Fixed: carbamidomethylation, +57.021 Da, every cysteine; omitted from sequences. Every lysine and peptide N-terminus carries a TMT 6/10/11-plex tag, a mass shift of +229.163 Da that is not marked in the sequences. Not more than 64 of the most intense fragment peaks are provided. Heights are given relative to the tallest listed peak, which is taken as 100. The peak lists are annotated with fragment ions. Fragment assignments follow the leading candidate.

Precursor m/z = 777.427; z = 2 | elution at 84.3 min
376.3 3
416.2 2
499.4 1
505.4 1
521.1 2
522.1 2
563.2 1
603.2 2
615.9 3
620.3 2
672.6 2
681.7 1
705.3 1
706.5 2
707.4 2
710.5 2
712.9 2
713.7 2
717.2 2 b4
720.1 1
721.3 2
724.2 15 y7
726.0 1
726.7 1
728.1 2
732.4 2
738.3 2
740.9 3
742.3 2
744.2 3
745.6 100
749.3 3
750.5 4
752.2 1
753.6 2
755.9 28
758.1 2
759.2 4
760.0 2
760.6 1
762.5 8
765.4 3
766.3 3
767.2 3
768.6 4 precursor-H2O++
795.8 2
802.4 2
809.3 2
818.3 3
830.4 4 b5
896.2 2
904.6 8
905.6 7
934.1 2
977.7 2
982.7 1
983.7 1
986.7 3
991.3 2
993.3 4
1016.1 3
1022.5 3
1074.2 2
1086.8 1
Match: WM(+15.99)GPIPPAVNAR
Estimated probability: 0.90
Modified residues: oxidation on M2
Molecular formula: C68[13C]4H113N18[15N]O17S
Calculated mass: 1552.8387 Da
Share of listed intensity explained: 8%
Bond coverage: 2 of 11
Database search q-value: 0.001
Organism: Homo sapiens
Measured neutral mass: 1552.839 Da
Residues whose order the peaks leave open: W1-P4, P6-R12

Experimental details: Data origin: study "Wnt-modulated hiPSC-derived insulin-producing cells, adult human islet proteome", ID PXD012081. Sample species: Homo sapiens. Recorded for this sample: run type: fraction series; material: hiPSC-derived pancreatic endocrine cells and adult pancreatic islets (mixed in TMT pool); extract: basic pH reversed-phase peptide fraction. The protease here was trypsin. Instrument: Orbitrap Fusion; fragmentation: CID. Fragment masses are of low resolution, good to about 0.5 m/z.